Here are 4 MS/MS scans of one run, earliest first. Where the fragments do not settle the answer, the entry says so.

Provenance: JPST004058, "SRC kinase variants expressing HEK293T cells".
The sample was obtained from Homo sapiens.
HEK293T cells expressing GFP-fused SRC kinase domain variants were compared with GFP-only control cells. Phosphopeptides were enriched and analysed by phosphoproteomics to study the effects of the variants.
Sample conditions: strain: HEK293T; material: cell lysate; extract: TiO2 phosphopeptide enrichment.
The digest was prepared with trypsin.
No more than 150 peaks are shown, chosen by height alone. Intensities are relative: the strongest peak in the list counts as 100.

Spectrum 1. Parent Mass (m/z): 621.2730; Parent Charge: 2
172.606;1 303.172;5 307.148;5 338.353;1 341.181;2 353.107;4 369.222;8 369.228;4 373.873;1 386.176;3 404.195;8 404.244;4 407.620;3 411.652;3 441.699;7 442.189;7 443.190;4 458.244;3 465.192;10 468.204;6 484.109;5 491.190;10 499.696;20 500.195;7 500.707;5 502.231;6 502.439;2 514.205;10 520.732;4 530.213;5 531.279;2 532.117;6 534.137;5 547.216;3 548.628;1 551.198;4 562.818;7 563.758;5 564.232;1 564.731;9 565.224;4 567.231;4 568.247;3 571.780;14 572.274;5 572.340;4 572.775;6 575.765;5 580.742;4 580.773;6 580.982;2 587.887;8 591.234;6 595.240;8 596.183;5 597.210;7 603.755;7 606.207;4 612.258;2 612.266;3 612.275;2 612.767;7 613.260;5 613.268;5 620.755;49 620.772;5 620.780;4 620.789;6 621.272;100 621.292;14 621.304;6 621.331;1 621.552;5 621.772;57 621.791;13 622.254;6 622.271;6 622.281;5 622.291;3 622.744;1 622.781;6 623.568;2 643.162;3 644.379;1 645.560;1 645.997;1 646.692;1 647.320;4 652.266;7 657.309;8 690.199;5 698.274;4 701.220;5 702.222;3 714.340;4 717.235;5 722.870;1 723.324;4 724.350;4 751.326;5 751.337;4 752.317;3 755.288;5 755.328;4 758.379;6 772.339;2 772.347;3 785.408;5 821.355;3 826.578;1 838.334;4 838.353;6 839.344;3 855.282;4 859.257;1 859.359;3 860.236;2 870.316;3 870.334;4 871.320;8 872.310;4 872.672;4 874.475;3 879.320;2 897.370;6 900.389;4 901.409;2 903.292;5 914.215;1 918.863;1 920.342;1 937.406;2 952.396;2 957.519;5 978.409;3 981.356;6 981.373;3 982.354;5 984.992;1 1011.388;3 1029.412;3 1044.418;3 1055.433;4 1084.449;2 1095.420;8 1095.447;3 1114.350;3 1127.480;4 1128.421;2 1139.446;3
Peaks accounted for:
| m/z | ion |
|---|---|
| 621.272 | precursor²⁺ |
| 514.205 | y8²⁺ |
| 564.731 | y9²⁺ |
| 1095.420 | b9 |
| 404.195 | y3 |
| 612.767 | precursor-NH3²⁺ |
| 572.775 | precursor-H3PO4²⁺ 13C |
| 838.353 | b7 |
| 468.204 | b8²⁺ |
| 307.148 | y2 |
| 572.274 | precursor-H3PO4²⁺ |
| 613.268 | precursor-NH3²⁺ 13C |
| 751.326 | b6 |
| 647.320 | y6 |
| 723.324 | a6 |
| 612.266 | precursor-H2O²⁺ |
Suggested sequence: LTY[Phospho]HGVSPC[Carbamidomethyl]K - highly likely, 95%

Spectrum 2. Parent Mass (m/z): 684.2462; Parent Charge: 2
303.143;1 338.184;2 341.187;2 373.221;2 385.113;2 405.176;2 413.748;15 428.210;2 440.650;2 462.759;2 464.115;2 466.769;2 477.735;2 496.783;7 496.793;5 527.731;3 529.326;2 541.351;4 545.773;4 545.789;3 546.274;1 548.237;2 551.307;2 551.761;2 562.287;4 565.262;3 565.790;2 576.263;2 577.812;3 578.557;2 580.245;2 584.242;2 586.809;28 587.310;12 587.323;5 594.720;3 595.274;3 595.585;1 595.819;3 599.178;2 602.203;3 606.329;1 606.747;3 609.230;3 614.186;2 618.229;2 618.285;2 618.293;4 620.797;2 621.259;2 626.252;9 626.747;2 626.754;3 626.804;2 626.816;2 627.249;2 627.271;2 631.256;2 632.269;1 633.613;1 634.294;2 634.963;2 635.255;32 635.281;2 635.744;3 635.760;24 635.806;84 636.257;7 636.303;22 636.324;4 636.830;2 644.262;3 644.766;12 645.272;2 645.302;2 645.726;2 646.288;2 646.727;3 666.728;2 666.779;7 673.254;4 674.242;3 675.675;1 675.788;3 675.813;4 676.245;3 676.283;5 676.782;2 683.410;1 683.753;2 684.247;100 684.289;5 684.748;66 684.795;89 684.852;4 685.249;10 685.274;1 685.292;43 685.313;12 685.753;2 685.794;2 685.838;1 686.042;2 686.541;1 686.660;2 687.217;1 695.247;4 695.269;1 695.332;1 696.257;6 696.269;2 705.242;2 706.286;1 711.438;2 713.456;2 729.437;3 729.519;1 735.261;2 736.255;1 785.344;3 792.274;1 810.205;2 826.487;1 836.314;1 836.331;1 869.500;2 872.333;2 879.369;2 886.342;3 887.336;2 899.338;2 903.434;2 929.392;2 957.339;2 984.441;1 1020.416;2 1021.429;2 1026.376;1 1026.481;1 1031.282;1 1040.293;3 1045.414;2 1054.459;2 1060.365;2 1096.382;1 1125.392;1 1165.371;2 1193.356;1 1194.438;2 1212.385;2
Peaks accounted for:
| m/z | ion |
|---|---|
| 684.247 | precursor²⁺ |
| 684.748 | precursor²⁺ 13C |
| 635.255 | precursor-H3PO4²⁺ |
| 635.760 | precursor-H3PO4²⁺ 13C |
| 685.249 | precursor²⁺ 13C2 |
| 636.257 | precursor-H3PO4²⁺ 13C2 |
| 695.247 | y4 |
| 1165.371 | a8 |
| 957.339 | y6 |
| 338.184 | y2 |
| 1026.376 | y7-H2O |
| 792.274 | y5-H2O |
| 1193.356 | b8 |
Suggested sequence: S[Phospho]RSFDY[Phospho]NYR - about even, 55%; else SRS[Phospho]FDY[Phospho]NYR - less likely, 30%
The fragments leave the site open.

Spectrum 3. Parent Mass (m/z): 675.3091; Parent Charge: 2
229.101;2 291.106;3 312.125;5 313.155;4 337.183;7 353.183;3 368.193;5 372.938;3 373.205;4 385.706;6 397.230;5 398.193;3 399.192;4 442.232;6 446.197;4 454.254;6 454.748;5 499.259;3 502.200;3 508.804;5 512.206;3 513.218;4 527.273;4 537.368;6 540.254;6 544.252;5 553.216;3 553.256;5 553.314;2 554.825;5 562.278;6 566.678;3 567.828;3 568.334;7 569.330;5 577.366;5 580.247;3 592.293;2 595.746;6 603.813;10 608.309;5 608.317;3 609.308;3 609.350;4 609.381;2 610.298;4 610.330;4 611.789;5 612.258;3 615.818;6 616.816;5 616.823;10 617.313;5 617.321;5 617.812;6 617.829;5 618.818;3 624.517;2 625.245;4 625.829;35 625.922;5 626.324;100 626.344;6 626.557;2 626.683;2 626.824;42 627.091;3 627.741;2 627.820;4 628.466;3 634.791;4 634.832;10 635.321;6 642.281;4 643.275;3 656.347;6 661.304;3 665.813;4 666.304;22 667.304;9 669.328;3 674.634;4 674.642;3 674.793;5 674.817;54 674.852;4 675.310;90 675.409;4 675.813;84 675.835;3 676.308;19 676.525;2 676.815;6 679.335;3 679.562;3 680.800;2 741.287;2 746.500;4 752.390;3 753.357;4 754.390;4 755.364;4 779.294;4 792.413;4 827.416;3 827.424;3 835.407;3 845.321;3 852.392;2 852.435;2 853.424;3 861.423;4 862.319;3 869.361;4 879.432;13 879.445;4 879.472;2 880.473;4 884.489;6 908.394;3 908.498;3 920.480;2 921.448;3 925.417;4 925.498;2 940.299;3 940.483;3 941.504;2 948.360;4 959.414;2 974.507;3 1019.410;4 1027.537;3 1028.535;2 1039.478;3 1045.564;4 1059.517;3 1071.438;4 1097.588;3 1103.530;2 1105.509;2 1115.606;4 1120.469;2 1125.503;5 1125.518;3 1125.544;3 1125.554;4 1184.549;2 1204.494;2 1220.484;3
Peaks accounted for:
| m/z | ion |
|---|---|
| 626.324 | precursor-H3PO4²⁺ |
| 675.310 | precursor²⁺ |
| 675.813 | precursor²⁺ 13C |
| 666.304 | precursor-H2O²⁺ |
| 879.432 | b9-H3PO4 |
| 385.706 | y7-H3PO4²⁺ |
| 442.232 | y4-H3PO4 |
| 553.256 | b11-H3PO4²⁺ |
| 312.125 | b3 |
| 373.205 | y3 |
| 610.298 | b6 |
| 792.413 | b8-H2O |
| 925.417 | y8 |
| 908.394 | y8-NH3 |
| 827.424 | y8-H3PO4 |
| 1125.518 | y10 |
| 1027.537 | y10-H3PO4 |
| 592.293 | b6-H2O |
| 1105.509 | b11-H3PO4 |
| 1028.535 | y10-H3PO4 13C |
| 959.414 | b9-H2O |
Suggested sequence: HSSLGQSLS[Phospho]PEK - highly likely, 85%; else HSSLGQS[Phospho]LSPEK - less likely, 15%
The fragments leave the site open.

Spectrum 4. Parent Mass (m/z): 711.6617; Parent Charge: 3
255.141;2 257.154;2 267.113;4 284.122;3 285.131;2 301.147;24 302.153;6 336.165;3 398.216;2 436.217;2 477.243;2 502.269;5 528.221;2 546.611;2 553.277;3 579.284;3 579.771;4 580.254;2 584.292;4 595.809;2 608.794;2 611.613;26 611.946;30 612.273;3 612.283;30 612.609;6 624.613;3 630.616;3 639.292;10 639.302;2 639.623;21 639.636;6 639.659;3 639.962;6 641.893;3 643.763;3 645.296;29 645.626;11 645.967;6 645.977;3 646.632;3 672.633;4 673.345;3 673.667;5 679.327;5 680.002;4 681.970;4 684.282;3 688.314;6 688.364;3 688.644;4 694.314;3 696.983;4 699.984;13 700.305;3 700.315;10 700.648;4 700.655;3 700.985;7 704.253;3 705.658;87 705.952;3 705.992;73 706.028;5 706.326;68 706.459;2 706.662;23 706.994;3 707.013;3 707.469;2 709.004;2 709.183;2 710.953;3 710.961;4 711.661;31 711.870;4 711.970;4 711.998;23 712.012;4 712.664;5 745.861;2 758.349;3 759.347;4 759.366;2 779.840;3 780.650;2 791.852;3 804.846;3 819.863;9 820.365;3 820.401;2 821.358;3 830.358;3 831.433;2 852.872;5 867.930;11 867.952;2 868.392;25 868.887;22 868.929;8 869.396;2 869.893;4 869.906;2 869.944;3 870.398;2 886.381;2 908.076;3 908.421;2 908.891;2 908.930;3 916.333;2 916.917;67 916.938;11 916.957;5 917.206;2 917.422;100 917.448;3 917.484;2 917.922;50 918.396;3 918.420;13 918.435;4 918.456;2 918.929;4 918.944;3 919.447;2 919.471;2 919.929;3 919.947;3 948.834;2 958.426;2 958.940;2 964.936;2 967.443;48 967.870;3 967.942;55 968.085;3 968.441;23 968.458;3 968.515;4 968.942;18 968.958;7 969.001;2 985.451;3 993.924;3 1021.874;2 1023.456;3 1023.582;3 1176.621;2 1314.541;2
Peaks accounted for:
| m/z | ion |
|---|---|
| 705.658 | precursor-H2O³⁺ |
| 705.992 | precursor-H2O³⁺ 13C |
| 706.326 | precursor-H2O³⁺ 13C2 |
| 916.917 | y17²⁺ |
| 967.942 | y18²⁺ 13C |
| 967.443 | y18²⁺ |
| 711.661 | precursor³⁺ |
| 611.946 | y17³⁺ 13C |
| 612.283 | y17³⁺ 13C2 |
| 645.296 | y18³⁺ |
| 611.613 | y17³⁺ |
| 868.392 | y16²⁺ |
| 301.147 | b3 |
| 706.662 | precursor-H2O³⁺ 13C3 |
| 711.998 | precursor³⁺ 13C |
| 968.441 | y18²⁺ 13C2 |
| 868.887 | y16²⁺ 13C |
| 968.942 | y18²⁺ 13C3 |
| 645.626 | y18³⁺ 13C |
| 867.930 | y17-H3PO4²⁺ |
| 819.863 | y15²⁺ |
| 688.314 | b14²⁺ |
| 302.153 | b3 13C |
| 758.349 | y6 |
| 993.924 | b19²⁺ |
| 284.122 | b3-NH3 |
| 820.365 | y15²⁺ 13C |
| 958.940 | y18-NH3²⁺ |
| 958.426 | y18-H2O²⁺ |
| 477.243 | b5-H2O |
| 595.809 | b13-H2O²⁺ |
| 831.433 | b9-H2O |
| 436.217 | internal-PPGPS |
Suggested sequence: AQTPPGPSLSGSKS[Phospho]PC[Carbamidomethyl]PQEK - more likely than not, 70%; else AQTPPGPSLSGS[Phospho]KSPC[Carbamidomethyl]PQEK - less likely, 10%; else AQTPPGPSLS[Phospho]GSKSPC[Carbamidomethyl]PQEK - less likely, 5%
The fragments leave the site open.